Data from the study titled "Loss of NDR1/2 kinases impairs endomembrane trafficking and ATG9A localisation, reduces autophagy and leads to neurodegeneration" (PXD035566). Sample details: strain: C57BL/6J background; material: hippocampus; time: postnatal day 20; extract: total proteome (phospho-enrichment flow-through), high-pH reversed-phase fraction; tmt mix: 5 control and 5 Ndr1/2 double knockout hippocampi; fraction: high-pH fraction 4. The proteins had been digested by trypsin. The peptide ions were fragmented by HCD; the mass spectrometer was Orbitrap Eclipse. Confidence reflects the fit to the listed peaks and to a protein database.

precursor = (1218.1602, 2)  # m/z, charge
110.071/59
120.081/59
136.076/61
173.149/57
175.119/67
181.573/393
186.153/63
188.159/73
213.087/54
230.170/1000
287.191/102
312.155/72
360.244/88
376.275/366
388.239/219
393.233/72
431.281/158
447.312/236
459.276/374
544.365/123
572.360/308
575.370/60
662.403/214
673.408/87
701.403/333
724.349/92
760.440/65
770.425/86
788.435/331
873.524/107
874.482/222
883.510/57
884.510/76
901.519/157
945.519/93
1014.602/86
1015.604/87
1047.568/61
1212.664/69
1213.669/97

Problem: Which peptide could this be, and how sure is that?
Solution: (+229.16)-GTALESLIM(+15.99)DITAPDSQAK(+229.16)
Match probability: 0.99
Alternatives: -

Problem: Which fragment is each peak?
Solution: cleaved tag (230.17) | b3 (459.28) | y1 (376.28) | b5 (701.40) | b6 (788.44) | b4 (572.36) | y2 (447.31) | y6 (874.48) | b2 (388.24) | y4 (662.40) | a3 (431.28) | b7 (901.52) | a4 (544.37) | a7 (873.52) | b1 (287.19) | b10-CH4SO isotope (1213.67) | y7 (945.52) | a2 (360.24) | a5 (673.41) | b8 isotope (1015.60) | b6-H2O (770.43) | b8 (1014.60) | b10-CH4SO (1212.66) | a6 (760.44) | y3 (575.37) | b7-H2O (883.51) | internal-PD (213.09)

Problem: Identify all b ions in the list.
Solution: b1, b2, b3, b4, b5, b6, b7 and b8.

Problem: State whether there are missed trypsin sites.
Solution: None present.

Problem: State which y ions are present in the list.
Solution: y1, y2, y3, y4, y6 and y7.

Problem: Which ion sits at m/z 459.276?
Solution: The identity of the m/z 459.276 peak is b3: the first 3 residues (GTA), charge 1+.